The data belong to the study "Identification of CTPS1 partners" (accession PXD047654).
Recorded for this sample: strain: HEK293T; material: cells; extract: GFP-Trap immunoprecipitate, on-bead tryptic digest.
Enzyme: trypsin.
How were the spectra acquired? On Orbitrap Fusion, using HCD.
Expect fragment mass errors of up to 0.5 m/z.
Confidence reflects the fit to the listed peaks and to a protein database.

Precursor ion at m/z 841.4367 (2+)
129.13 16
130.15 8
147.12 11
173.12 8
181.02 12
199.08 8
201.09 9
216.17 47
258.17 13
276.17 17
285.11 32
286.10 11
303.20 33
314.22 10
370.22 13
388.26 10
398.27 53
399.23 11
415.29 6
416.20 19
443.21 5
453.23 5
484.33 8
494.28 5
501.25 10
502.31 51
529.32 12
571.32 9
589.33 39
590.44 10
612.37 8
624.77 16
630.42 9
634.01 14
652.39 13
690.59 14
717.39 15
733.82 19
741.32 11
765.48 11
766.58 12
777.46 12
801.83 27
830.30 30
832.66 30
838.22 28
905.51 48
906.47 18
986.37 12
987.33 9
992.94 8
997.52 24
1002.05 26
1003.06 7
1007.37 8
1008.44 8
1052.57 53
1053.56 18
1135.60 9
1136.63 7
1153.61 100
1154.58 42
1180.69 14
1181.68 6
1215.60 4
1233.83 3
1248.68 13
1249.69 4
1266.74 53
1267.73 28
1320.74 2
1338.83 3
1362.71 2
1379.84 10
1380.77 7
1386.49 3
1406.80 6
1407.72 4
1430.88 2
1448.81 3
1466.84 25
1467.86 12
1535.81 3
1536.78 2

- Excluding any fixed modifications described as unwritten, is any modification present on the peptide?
  No, nothing to report.

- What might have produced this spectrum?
  SQSLLTFSTKSPEEK (confidence 99%)

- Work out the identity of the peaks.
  {"1153.61": "y10", "1052.57": "y9", "1266.74": "y11", "398.27": "b4-H2O", "502.31": "y4", "905.51": "y8", "216.17": "b2", "1154.58": "y10 iso1", "589.33": "y5", "303.20": "b3", "285.11": "b3-H2O", "832.66": "prec-H2O^2", "1267.73": "y11 iso1", "1466.84": "y13", "416.20": "b4", "906.47": "y8 iso1", "1053.56": "y9 iso1", "276.17": "y2", "129.13": "y1-H2O", "717.39": "y6", "634.01": "y11^2", "690.59": "y12^2", "1180.69": "b11", "1248.68": "y11-H2O", "258.17": "y2-H2O", "1467.86": "y13 iso1", "777.46": "b7", "529.32": "b5", "147.12": "y1", "590.44": "y5 iso1", "1379.84": "y12", "388.26": "a4 or y3-NH3", "571.32": "y5-H2O", "630.42": "b6", "1135.60": "y10-H2O", "199.08": "b2-NH3", "612.37": "b6-H2O", "484.33": "y4-H2O", "1380.77": "y12 iso1", "1406.80": "b13", "1181.68": "b11 iso1", "453.23": "y8^2", "1407.72": "b13 iso1", "1448.81": "y13-H2O", "1535.81": "b14", "1362.71": "y12-NH3", "1536.78": "b14 iso1"}

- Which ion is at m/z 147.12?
  The ion y1 gives the peak at m/z 147.12; it corresponds to the last residue (K), charge 1+.

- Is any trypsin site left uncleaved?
  The count is 1, after K10.

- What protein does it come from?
  WD repeat-containing protein 75 (WDR75, Q8IWA0), residues 662 to 676.

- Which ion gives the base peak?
  The peak at m/z 1153.61 comes from y10, that is, the last 10 residues (TFSTKSPEEK), charge 1+.